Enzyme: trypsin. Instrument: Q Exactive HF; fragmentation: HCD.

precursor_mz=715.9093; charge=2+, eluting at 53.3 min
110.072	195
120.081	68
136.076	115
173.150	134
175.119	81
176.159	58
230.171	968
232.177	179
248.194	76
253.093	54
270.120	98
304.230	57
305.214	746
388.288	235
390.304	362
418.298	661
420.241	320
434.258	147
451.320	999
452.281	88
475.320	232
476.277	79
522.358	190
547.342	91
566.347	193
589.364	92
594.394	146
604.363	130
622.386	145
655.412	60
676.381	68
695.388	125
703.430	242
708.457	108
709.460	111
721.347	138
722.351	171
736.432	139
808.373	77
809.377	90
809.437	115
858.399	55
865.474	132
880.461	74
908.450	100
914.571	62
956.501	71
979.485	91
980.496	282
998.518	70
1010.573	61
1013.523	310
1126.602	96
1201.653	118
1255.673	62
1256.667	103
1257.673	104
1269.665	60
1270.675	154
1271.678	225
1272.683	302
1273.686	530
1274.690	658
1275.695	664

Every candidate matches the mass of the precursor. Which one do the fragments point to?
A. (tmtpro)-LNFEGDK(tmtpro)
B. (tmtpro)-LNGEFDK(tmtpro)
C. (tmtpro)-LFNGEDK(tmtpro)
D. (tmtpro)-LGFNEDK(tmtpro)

D fits best.

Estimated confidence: 99%
Fragment assignments: y1 (451.320) | intact tag (305.214) | b1 (418.298) | a1 (390.304) | y6 (1013.523) | b6 (980.496) | b2 (475.320) | y2 (566.347) | a3 (594.394) | b3 (622.386) | b4 (736.432) | b5 (865.474) | y3 (695.388) | y4 (809.437) | y5 (956.501) | Imm-F (120.081)